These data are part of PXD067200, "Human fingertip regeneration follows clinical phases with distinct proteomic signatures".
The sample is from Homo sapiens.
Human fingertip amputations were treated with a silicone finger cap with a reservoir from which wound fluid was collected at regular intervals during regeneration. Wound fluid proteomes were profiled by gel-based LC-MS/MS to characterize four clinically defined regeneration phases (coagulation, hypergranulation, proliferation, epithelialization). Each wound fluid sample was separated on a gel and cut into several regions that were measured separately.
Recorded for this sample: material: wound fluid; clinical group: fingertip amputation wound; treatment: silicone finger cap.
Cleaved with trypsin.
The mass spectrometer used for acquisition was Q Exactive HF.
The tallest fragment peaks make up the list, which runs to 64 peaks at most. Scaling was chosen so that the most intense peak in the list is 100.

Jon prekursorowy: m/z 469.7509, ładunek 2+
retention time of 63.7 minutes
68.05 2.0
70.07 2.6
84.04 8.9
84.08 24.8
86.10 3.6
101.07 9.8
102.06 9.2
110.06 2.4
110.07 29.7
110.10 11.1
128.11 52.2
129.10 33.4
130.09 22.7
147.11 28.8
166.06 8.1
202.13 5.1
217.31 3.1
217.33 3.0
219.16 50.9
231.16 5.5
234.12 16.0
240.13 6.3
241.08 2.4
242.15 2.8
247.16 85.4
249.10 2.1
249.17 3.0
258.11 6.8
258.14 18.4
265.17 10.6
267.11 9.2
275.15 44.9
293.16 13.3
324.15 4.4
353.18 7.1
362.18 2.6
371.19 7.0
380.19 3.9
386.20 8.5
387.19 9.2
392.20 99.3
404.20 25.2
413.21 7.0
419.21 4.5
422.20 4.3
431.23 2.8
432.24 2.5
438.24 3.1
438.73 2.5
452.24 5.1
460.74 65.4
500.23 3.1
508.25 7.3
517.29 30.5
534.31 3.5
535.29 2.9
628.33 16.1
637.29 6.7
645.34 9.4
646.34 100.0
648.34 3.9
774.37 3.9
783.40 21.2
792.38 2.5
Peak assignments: 147.11 [y1 +K] | 517.29 [y4 +LQE] | 646.34 [y5 +E] | 783.40 [y6 +H] | 392.20 [y6++] | 293.16 [b2 +(+42.01)-LH] | 422.20 [b3 +E] | 535.29 [b4 +L] | 792.38 [b6 +QE] | 129.10 [y1-H2O] | 130.09 [y1-NH3] | 258.14 [y2-H2O] | 386.20 [y3-H2O] | 387.19 [y3-NH3] | 628.33 [y5-H2O] | 275.15 [b2-H2O] | 404.20 [b3-H2O] | 645.34 [b5-H2O] | 774.37 [b6-H2O] | 128.11 [a1] | 265.17 [a2] | 460.74 [precursor-H2O++] | 242.15 [internal-LQ] | 249.10 [internal-HE-H2O] | 258.11 [internal-QE] | 267.11 [internal-HE] | 353.18 [internal-ELQ-H2O] | 362.18 [internal-HEL-H2O] | 371.19 [internal-ELQ] | 380.19 [internal-HEL] | 500.23 [internal-ELQE] | 508.25 [internal-HELQ] | 84.04 [immonium E-H2O] | 84.08 [immonium K-NH3] | 86.10 [immonium L/I] | 101.07 [immonium Q] | 102.06 [immonium E] | 110.07 [immonium H]
ID: (+42.01)-LHELQEK (0.85)
Modifications: acetylation on the N-terminus | Molecular formula: C41H67N11O14 | Matched intensity: 75% | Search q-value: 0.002 | Protein's organism: Homo sapiens | Observed mass: 937.487 Da